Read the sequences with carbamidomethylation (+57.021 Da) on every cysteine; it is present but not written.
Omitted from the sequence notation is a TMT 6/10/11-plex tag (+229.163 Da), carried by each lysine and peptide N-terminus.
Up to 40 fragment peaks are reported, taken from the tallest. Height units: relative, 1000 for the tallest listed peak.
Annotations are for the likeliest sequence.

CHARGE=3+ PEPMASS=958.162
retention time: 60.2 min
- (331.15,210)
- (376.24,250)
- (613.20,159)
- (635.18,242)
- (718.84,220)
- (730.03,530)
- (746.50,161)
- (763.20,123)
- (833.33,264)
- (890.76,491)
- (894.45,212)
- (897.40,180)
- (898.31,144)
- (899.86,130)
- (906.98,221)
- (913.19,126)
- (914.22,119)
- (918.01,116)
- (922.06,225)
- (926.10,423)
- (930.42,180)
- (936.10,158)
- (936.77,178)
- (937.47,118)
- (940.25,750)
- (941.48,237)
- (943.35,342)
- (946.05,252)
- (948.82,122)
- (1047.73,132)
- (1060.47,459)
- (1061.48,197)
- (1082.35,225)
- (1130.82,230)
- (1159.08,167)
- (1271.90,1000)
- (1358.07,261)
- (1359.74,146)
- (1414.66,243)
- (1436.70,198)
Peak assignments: 331.15 [b1], 376.24 [y1], 613.20 [b4], 635.18 [y4], 718.84 [y11²⁺ or b11²⁺], 763.20 [y5], 833.33 [b13²⁺], 906.98 [b14²⁺], 1060.47 [y8], 1061.48 [y8 M+1], 1082.35 [y17²⁺], 1130.82 [y18²⁺], 1159.08 [y19²⁺], 1271.90 [y21²⁺], 1436.70 [y11 or b11]
Putative peptide: TPQGPPEIYSDTQFPSLQSTAK and a sodium ion in place of a proton (+21.982 Da), position not fixed by the fragments, weak
Observed mass: 2871.464 Da

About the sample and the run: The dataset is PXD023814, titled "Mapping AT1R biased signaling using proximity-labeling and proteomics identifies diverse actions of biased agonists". Sample: Homo sapiens. Sample details: material: cells (streptavidin-enriched proximity-labeled proteins); genotype: doxycycline-inducible AT1R-APEX overexpression; extract: biotin-streptavidin enrichment; method: TMT multiplexed labeling, Orbitrap. Digestion: trypsin. Fragmentation: CID. MS2 resolution: low (0.5 m/z tolerance).